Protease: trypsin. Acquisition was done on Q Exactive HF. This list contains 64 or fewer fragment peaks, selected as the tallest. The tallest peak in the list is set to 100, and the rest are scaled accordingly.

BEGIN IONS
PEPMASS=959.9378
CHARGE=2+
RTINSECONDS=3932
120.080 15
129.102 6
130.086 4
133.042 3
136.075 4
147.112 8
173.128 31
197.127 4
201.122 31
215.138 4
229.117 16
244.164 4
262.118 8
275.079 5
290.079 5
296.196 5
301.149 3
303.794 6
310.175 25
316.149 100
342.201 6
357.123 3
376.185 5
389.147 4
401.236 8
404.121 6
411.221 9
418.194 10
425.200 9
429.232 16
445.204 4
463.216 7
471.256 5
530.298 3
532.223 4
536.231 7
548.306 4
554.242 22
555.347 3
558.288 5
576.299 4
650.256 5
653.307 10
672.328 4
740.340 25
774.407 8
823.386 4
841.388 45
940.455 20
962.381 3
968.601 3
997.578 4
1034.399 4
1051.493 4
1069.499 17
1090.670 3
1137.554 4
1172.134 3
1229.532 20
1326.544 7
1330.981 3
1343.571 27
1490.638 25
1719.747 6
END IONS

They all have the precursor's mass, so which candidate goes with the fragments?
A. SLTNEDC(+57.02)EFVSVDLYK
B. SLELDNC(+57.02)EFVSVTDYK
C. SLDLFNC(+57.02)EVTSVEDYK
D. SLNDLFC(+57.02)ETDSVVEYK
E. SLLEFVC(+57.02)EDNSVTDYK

SLDLFNC(+57.02)EVTSVEDYK, candidate C. Totals of matched b and y ions: 3 for A, 6 for B, 16 for C, 6 for D and 4 for E.

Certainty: confident, 99%
Labelled peaks:
b3 316.149
y7 841.388
a2 173.128
b2 201.122
y11 1343.571
y12 1490.638
y6 740.340
y2 310.175
y4 554.242
y8 940.455
y10 1229.532
y9 1069.499
LD internal 229.117
b4 429.232
imm F 120.080
y5 653.307
y3 425.200
b4-H2O 411.221
a4 401.236
y1 147.112
FN internal 262.118
y4-H2O 536.231
y11-NH3 1326.544
NC(+57.02)E internal 404.121
LDL internal 342.201
y1-H2O 129.102
NC(+57.02) internal 275.079
b5-H2O 558.288
C(+57.02)E internal 290.079
DLF internal 376.185
imm Y 136.075
C(+57.02)EV internal 389.147
y1-NH3 130.086
y9-H2O 1051.493
a5 548.306
y7-H2O 823.386
b5 576.299
b6-H2O 672.328
imm C(cam) 133.042
b8-NH3 962.381